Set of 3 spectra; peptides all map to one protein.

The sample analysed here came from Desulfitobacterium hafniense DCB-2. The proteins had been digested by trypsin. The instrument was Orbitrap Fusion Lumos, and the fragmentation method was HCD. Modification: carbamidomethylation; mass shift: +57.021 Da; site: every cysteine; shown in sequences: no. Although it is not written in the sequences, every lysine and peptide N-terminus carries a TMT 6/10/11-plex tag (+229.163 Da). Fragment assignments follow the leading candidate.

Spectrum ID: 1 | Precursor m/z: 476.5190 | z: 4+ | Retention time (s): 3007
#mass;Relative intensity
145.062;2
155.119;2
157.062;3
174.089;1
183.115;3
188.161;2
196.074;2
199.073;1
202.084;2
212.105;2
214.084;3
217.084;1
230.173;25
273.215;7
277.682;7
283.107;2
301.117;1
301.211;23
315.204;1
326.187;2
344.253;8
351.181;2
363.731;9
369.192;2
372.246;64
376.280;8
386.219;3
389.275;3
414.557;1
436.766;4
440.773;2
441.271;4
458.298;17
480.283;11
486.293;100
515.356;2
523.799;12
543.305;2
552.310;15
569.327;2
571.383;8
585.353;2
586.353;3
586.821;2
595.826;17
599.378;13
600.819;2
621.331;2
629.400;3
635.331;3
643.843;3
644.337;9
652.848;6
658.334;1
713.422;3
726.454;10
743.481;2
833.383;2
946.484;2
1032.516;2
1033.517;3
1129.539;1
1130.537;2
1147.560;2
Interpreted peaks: 376.280 [y1+], 743.481 [y4+], 436.766 [y5++], 480.283 [y6++], 523.799 [y7++], 552.310 [y8++], 595.826 [y9++], 652.848 [y10++], 301.211 [b1+], 372.246 [b2+], 486.293 [b3+], 599.378 [b4+], 713.422 [b5+], 515.356 [y2-NH3+], 629.400 [y3-NH3+], 315.204 [y3-NH3++], 726.454 [y4-NH3+], 363.731 [y4-NH3++], 543.305 [y8-H2O++], 586.821 [y9-H2O++], 643.843 [y10-H2O++], 644.337 [y10-NH3++], 273.215 [a1+], 344.253 [a2+], 458.298 [a3+], 571.383 [a4+], 145.062 [SG internal], 174.089 [NS-CO internal], 199.073 [SE-H2O internal], 202.084 [NS internal], 212.105 [PN internal], 217.084 [SE internal], 230.173 [intact tag]
Candidate: AANINSGSSEPNRK (99%)

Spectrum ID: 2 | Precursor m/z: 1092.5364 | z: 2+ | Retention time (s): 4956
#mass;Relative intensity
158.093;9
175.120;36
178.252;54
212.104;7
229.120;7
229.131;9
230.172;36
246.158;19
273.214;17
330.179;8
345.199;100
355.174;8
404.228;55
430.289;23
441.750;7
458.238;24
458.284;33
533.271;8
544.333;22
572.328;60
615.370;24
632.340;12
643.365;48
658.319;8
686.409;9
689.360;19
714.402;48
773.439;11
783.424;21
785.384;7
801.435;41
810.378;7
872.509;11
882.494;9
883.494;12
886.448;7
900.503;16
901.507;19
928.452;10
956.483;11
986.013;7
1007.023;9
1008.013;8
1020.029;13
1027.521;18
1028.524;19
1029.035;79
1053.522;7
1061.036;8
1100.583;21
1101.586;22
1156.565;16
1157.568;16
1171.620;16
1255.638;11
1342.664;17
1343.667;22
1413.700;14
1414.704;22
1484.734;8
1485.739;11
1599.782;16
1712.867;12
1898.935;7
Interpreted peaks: 175.120 [y1+], 246.158 [y2+], 404.228 [y4+], 533.271 [y5+], 632.340 [y6+], 345.199 [b1+], 458.284 [b2+], 572.328 [b3+], 643.365 [b4+], 714.402 [b5+], 801.435 [b6+], 900.503 [b7+], 1100.583 [b9+], 1171.620 [b10+], 158.093 [y1-NH3+], 229.131 [y2-NH3+], 330.179 [y3-NH3+], 783.424 [b6-H2O+], 882.494 [b7-H2O+], 430.289 [a2+], 544.333 [a3+], 615.370 [a4+], 686.409 [a5+], 773.439 [a6+], 872.509 [a7+], 229.120 [VE internal], 230.172 [intact tag], 1101.586 [b9+ iso1]
Candidate: DLNAASVEAAM(+15.99)SM(+15.99)VEGTAR (99%)

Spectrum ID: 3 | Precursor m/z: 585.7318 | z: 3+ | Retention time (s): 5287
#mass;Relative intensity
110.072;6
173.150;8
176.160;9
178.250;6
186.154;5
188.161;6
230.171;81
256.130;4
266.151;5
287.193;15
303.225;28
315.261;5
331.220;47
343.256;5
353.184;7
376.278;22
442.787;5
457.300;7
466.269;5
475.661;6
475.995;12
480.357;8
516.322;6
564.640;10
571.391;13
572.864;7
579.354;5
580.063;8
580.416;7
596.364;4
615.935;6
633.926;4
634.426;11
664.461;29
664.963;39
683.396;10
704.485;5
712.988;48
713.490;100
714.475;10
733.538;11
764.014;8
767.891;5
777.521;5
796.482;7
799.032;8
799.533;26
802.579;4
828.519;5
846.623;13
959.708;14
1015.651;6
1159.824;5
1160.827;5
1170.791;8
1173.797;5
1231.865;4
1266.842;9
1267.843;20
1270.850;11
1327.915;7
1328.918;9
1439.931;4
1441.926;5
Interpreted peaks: 376.278 [y1+], 733.538 [y2+], 846.623 [y3+], 959.708 [y4+], 480.357 [y4++], 1159.824 [y6+], 580.416 [y6++], 615.935 [y7++], 1327.915 [y8+], 664.461 [y8++], 712.988 [y9++], 475.661 [y9+++], 331.220 [b1+], 596.364 [b4+], 683.396 [b5+], 796.482 [b6+], 303.225 [a1+], 580.063 [prec-NH3+++], 256.130 [PAS internal], 266.151 [PPA internal], 353.184 [PPAS internal], 466.269 [PPASI internal], 579.354 [PPASIL internal], 230.171 [intact tag], 664.963 [y8++ iso1], 1160.827 [y6+ iso1], 1328.918 [y8+ iso1]
Candidate: TPPASILLKK (99%)

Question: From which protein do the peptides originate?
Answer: Large ribosomal subunit protein uL11 (rplK, B8G1V0).

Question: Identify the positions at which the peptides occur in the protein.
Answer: TPPASILLKK (72-81), AANINSGSSEPNRK (82-95), DLNAASVEAAMSMVEGTAR (115-133).

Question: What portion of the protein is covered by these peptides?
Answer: Coverage = 43/142 residues = 30%.